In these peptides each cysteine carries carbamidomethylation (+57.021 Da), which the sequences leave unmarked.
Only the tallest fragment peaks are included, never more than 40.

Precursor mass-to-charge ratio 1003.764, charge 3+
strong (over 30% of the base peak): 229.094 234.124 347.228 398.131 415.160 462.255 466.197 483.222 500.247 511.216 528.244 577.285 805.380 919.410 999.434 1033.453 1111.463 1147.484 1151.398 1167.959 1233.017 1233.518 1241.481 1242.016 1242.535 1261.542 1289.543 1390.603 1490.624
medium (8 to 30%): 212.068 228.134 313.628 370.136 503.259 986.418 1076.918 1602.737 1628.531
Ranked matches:
1. GENNINFSQKEEENDNNNNNNDDSIK	fairly high, 90%
Calculated monoisotopic mass: 3008.2616 Da
Matched intensity: 65%
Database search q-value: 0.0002
Neutral mass: 3008.270 Da
Residues whose order the peaks leave open: G1-N4, N6-E12, N14-D15, S24-K26
Fragment assignments: int(NI) (228.134) | int(NN) (229.094) | y3 (347.228) | b4-NH3 (398.131) | b4 (415.160) | y4 (462.255) | a5 (500.247) | b5-NH3 (511.216) | b5 (528.244) | y5 (577.285) | y7 (805.380) | y8 (919.410) | b9-H2O (986.418) | y9 (1033.453) | y10 (1147.484) | y21-NH3²⁺ (1233.017) | y21-NH3²⁺ isotope (1233.518) | y11 (1261.542) | y22-NH3²⁺ (1289.543) | b12 (1390.603) | y13 (1490.624)

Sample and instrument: Sample conditions: organism: Plasmodium falciparum; strain: NF54; extract: streptavidin pull-down of biotinylated proteins; method: nanoLC-MS/MS Orbitrap Exploris 480 DDA positive mode. Enzymatic digestion was performed using trypsin. Fragmentation method: HCD.